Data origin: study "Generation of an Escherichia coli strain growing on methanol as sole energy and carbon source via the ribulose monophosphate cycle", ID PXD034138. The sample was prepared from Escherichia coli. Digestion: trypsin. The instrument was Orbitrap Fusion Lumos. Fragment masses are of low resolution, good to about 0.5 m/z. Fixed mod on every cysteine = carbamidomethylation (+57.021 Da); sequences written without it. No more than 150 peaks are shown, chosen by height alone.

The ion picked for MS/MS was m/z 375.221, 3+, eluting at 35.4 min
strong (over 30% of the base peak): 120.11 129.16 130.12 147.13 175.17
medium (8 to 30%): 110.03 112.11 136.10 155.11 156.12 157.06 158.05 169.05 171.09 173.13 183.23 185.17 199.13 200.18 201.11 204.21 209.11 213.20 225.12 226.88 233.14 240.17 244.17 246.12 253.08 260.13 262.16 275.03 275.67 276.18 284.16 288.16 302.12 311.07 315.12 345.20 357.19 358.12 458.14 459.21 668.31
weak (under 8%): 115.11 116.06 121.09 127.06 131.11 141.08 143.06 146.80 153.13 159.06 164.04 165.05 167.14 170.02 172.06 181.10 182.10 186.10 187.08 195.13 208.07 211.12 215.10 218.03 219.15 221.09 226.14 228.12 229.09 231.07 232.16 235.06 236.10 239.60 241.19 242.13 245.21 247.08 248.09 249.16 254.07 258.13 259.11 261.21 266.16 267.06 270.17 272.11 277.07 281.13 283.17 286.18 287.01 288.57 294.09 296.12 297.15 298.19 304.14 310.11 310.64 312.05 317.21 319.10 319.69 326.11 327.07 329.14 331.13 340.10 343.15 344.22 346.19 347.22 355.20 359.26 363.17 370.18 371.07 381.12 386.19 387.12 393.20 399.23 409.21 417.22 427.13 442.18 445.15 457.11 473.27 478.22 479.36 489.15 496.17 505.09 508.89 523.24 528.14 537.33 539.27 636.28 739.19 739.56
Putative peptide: N(+0.98)HKDVAIVVK
Probability correct: 99%
Monoisotopic mass: 1122.6397 Da
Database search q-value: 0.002
Taxon: Escherichia coli
Residues whose order the peaks leave open: N1-H2, K3-A6
Annotation: 110.03 -> imm H, 129.16 -> y1-H2O+, 147.13 -> y1+, 225.12 -> a2+, 246.12 -> y2+, 253.08 -> b2+, 345.20 -> y3+, 458.14 -> y4+